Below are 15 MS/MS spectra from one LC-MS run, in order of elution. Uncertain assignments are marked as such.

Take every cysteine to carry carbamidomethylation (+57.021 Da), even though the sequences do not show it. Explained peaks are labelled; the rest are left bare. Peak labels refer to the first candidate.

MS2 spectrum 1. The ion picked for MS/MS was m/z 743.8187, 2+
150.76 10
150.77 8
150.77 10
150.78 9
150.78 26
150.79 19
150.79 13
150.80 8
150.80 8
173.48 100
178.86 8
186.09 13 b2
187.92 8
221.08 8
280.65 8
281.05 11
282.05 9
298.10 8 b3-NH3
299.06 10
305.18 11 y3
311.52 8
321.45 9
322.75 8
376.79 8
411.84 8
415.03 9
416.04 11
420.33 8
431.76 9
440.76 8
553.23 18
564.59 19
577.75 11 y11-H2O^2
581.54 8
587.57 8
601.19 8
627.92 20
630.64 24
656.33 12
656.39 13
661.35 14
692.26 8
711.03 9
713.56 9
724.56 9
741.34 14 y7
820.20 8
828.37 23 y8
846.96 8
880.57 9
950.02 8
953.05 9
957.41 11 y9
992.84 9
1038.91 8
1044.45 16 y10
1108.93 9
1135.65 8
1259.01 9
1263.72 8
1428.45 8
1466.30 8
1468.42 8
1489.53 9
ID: ANEQSESGTDYASK (90%)

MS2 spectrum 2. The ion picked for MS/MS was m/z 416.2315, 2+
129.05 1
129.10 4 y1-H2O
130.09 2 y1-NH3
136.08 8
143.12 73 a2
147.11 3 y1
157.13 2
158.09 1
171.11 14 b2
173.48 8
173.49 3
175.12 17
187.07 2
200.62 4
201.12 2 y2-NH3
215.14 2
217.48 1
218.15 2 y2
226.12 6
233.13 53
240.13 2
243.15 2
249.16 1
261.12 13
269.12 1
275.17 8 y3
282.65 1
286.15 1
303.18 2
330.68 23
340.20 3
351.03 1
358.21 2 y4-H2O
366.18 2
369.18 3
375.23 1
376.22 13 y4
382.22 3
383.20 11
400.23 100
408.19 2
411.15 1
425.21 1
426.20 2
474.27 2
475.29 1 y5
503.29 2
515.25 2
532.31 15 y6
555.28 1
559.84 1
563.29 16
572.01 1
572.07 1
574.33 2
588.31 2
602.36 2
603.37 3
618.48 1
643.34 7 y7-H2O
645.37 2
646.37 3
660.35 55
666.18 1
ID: GLEGVTGAK (99%)

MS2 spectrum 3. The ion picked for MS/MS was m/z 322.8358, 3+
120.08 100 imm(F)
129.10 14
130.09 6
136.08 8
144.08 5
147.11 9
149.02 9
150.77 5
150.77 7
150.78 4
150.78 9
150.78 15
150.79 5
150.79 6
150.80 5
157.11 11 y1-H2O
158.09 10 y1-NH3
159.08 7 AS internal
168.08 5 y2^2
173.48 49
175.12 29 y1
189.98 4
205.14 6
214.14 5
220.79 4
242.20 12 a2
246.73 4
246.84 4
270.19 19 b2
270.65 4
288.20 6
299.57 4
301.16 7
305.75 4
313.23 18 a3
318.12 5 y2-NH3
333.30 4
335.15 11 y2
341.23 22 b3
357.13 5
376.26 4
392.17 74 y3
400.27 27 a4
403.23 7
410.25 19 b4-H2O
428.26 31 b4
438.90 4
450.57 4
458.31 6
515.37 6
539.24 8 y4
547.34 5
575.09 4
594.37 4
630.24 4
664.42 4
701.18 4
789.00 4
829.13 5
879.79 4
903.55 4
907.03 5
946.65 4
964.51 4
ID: RLASFGCR (99%)

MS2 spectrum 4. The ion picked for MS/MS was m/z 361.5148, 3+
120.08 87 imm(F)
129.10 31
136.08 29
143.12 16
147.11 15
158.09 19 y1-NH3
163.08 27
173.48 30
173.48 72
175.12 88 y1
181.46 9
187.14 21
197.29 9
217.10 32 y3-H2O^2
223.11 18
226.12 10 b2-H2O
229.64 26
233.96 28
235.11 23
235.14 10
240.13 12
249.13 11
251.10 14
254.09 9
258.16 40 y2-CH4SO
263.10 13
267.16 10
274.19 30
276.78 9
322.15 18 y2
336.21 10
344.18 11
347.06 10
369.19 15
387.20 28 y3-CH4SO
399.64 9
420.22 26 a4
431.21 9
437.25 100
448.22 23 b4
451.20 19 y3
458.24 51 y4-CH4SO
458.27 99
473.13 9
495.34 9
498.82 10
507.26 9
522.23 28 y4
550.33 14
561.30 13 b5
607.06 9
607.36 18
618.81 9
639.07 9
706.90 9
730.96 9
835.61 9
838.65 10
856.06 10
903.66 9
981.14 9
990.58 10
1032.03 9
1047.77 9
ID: DKGFIAEM[Oxidation]R (99%)

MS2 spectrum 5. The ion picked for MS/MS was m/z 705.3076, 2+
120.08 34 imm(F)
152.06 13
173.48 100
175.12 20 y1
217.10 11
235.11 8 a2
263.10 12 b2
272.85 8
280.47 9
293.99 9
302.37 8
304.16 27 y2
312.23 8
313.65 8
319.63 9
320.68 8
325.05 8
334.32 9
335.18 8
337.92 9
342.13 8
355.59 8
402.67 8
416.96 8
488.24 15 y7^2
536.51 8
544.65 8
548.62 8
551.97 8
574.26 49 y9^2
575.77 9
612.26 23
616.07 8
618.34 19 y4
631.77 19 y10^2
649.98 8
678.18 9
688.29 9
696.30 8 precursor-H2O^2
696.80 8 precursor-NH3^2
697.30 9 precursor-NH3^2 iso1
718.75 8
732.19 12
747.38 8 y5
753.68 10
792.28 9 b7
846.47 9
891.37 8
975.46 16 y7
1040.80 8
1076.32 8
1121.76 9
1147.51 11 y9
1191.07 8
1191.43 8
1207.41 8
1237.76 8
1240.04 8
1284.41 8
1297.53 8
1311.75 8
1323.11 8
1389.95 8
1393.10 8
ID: FDGDNNEWKER (99%)

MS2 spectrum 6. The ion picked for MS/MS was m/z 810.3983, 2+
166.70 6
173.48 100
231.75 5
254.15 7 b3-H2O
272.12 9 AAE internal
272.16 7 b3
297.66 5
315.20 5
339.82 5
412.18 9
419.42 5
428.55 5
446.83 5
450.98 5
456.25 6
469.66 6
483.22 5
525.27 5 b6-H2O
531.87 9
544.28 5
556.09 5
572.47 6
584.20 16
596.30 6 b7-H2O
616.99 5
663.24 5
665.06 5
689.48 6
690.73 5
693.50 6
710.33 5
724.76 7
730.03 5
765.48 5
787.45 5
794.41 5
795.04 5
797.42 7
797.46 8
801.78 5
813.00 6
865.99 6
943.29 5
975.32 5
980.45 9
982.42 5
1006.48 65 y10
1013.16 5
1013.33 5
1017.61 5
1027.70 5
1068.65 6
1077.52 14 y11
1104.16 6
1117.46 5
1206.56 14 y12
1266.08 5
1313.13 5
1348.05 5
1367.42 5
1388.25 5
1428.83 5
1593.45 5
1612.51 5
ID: LSAAAEAPTSSDTVSGR (90%)

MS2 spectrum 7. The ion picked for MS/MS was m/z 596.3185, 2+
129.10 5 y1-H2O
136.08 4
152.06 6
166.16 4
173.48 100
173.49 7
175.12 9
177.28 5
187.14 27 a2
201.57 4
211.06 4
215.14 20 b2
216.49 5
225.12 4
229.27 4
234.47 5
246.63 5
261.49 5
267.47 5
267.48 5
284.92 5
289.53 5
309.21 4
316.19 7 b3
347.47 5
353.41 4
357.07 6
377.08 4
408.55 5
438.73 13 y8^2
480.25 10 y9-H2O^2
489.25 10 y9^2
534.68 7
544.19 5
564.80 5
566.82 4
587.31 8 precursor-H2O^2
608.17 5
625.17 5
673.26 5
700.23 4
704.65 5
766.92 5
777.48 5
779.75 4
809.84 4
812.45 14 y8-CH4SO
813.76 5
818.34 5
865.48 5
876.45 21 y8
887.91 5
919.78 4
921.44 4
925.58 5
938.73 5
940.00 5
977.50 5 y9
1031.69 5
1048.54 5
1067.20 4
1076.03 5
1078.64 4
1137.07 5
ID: TLTPTEM[Oxidation]ALAK (60%)

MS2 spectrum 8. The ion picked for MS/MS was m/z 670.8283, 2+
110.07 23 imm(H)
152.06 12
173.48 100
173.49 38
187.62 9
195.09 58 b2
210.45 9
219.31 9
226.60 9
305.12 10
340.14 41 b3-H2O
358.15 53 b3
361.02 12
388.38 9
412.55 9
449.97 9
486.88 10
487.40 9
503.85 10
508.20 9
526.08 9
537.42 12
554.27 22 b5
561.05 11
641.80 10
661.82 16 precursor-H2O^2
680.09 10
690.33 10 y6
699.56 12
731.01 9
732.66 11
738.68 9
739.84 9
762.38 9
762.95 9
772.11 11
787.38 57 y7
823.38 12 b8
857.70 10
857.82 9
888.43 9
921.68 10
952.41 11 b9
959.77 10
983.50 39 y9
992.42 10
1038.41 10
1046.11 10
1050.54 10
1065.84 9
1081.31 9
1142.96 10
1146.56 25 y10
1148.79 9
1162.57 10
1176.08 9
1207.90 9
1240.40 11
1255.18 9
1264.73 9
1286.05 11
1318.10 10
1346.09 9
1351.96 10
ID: HGYPVPGDEELK (99%)

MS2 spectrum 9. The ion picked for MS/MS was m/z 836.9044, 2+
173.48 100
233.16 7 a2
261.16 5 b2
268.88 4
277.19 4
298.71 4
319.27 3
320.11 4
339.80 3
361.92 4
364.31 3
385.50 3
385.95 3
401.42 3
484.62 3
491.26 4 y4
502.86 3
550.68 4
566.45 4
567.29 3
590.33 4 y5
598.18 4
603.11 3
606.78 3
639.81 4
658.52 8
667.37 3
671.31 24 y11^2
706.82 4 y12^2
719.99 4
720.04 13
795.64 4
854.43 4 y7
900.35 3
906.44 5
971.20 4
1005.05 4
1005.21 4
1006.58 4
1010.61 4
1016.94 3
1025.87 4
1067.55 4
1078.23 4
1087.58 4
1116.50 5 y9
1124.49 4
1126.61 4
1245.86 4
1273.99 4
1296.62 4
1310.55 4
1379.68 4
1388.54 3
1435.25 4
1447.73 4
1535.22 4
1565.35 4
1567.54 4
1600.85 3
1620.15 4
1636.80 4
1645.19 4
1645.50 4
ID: LFAPQDM[Oxidation]YTVSQTR (90%)

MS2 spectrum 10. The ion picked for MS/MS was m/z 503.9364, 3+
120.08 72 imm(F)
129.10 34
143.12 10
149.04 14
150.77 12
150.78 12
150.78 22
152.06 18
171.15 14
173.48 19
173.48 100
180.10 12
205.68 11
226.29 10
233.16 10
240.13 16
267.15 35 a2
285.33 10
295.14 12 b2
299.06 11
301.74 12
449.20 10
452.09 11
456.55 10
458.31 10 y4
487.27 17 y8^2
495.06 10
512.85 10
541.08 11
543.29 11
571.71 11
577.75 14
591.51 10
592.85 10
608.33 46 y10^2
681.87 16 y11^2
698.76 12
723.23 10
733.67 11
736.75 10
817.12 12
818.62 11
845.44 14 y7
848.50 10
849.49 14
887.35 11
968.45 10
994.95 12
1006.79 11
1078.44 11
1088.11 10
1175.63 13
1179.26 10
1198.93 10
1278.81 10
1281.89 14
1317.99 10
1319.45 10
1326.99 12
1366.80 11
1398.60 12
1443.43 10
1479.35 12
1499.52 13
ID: FFIEKEEEAVIR (90%)

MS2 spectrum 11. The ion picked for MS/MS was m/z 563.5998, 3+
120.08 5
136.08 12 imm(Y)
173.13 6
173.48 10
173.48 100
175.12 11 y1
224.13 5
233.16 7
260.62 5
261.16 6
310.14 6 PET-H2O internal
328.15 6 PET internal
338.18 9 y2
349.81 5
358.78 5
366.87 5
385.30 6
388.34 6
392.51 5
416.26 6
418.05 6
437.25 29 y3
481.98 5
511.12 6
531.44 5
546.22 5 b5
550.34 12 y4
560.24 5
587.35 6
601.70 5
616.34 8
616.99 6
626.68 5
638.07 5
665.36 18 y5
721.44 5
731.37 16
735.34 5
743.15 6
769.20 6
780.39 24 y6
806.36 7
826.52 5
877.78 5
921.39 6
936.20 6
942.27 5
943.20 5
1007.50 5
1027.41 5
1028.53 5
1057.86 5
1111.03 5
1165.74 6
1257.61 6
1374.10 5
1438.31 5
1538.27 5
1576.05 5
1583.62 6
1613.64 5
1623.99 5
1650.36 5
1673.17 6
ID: MSPETYSLDDIVYR (99%)

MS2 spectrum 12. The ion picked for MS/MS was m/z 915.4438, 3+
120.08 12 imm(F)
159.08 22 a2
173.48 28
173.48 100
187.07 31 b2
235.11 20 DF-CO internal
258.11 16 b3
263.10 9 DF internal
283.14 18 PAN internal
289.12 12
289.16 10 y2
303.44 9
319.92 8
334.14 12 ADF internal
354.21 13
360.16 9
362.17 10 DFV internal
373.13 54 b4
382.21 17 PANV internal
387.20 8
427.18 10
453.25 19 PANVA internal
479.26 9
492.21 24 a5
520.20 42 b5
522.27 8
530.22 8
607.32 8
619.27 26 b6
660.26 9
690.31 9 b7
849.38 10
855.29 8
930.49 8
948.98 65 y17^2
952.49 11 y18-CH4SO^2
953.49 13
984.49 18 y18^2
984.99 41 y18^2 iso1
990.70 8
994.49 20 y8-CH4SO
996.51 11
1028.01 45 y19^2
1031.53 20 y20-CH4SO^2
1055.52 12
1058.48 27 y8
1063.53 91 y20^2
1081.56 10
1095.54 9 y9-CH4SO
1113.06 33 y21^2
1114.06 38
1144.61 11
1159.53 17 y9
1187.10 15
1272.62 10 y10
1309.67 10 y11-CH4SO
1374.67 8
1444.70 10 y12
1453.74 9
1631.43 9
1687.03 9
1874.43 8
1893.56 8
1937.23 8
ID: DAADFVASAPANVAATITPQHM[Oxidation]LM[Oxidation]NR (99%)

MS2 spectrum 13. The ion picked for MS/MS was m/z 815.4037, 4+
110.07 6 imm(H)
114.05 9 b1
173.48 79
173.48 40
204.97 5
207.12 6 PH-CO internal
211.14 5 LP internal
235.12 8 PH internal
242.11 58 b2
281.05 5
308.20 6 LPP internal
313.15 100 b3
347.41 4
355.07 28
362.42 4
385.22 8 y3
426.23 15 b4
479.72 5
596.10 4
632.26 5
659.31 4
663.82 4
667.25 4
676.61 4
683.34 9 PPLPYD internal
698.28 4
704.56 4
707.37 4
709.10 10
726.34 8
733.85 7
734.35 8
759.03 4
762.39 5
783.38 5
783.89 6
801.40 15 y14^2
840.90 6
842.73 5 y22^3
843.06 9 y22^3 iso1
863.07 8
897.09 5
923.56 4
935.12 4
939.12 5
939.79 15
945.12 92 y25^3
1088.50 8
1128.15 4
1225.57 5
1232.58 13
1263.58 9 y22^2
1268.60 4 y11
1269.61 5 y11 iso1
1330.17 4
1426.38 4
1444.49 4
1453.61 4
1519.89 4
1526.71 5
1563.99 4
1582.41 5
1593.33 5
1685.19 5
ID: [Acetyl]-AQALPPLPYDYGSLEPHVDATTMNIHHTK (90%)

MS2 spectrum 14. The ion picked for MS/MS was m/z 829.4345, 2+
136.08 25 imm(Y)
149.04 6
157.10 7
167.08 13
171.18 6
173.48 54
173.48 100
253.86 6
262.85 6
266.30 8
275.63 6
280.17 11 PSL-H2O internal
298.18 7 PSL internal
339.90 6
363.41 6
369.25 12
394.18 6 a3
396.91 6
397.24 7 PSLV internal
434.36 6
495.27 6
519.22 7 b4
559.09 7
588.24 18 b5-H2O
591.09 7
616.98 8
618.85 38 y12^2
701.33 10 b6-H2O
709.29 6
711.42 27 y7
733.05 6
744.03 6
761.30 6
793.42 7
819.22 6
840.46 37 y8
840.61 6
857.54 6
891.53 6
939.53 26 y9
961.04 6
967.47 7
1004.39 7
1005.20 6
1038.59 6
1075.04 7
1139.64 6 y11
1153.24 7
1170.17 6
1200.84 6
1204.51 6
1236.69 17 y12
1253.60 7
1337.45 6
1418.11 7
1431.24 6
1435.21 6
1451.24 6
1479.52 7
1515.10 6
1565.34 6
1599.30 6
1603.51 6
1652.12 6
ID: [Gln->pyro-Glu]-QFYPSLVEGGSHLLK (90%)

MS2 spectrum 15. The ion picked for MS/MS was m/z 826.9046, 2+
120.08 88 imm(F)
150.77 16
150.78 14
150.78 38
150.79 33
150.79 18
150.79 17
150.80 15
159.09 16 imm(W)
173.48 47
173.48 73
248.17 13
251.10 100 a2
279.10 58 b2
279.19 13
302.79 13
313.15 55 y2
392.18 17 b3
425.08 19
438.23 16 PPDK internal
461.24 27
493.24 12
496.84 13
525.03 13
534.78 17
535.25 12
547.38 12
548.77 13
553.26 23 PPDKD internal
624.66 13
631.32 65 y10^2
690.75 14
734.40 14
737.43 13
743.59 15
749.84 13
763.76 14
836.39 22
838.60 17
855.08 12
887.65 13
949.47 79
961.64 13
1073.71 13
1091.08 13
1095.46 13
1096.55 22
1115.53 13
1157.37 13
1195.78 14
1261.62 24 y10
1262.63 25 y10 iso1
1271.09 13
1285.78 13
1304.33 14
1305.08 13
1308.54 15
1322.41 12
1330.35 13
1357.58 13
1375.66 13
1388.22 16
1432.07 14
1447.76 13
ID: DYIPPDKDPWLFF (90%)

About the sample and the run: The sample is from Chlamydomonas reinhardtii. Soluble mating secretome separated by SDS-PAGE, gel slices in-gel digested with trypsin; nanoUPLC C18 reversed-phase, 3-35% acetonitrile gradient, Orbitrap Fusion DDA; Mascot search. Sample conditions: material: soluble secretome of mating gametes; extract: SDS-PAGE gel slice, tryptic digest. The sample was digested using trypsin. Recorded with HCD fragmentation (instrument: Orbitrap Fusion).